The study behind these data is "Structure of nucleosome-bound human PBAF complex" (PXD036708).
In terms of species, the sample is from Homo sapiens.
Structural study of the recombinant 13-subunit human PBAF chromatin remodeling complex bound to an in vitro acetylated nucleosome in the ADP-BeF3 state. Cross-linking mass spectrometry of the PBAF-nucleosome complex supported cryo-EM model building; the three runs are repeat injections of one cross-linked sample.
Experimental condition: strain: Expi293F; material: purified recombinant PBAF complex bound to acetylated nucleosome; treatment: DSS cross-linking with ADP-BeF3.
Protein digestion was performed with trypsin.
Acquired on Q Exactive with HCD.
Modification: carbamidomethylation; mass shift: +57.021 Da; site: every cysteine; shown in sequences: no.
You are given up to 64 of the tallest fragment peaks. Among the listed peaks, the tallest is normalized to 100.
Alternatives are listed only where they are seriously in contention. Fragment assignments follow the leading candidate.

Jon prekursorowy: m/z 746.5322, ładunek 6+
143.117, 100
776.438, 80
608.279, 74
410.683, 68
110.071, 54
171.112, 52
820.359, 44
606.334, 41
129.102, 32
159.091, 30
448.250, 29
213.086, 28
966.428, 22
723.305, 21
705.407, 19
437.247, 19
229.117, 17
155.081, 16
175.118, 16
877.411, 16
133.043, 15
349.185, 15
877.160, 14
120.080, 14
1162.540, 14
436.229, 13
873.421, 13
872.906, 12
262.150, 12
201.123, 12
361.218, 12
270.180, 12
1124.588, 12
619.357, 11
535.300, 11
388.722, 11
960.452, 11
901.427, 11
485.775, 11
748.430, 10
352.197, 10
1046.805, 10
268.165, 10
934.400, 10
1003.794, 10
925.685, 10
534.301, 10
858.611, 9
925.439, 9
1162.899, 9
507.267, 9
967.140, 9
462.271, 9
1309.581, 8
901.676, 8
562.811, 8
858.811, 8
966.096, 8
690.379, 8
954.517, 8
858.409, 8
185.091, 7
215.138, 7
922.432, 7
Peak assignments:
175.118,y1 +R
262.150,y2 +S
361.218,y3 +V
448.250,y4 +S
608.279,y5 +C
723.305,y6 +D
820.359,y7 +P
410.683,y7^2
934.400,y8 +N
1309.581,y11 +FEV
872.906,y15^2
966.096,y24^3
1003.794,y25^3 +I
1046.805,y26^3 +E
171.112,b2 +AV
270.180,b3 +V
606.334,b6 +AQH
705.407,b7 +V
776.438,b8 +A
388.722,b8^2
437.247,b9^2 +P
485.775,b10^2 +P
534.301,b11^2 +P
562.811,b12^2 +G
619.357,b13^2 +I
143.117,a2
155.081,internal-PG
185.091,internal-PD-CO
201.123,internal-VE-CO
213.086,internal-PD
229.117,internal-VE
268.165,internal-VAP
349.185,internal-PPPG
436.229,internal-VAQH
462.271,internal-PPPGI
110.071,immonium H
120.080,immonium F
133.043,immonium C(cam)
159.091,immonium W
966.428,y24^3 M+1
Peptide: AVVAQHVAPPPGIVEIDSEKFACQWLNAHFEVNPDCSVSR (prob. 0.99)
PTMs: only the fixed ones
Precursor error: -3.1 ppm
Explained intensity: 79%
Bond coverage: 23 of 39
Source protein: AT-rich interactive domain-containing protein 2 (ARID2, Q68CP9)
Location: 503-542
Residues whose order the peaks leave open: A1-V2, A4-H6, D17-W25, L26-H29, F30-V32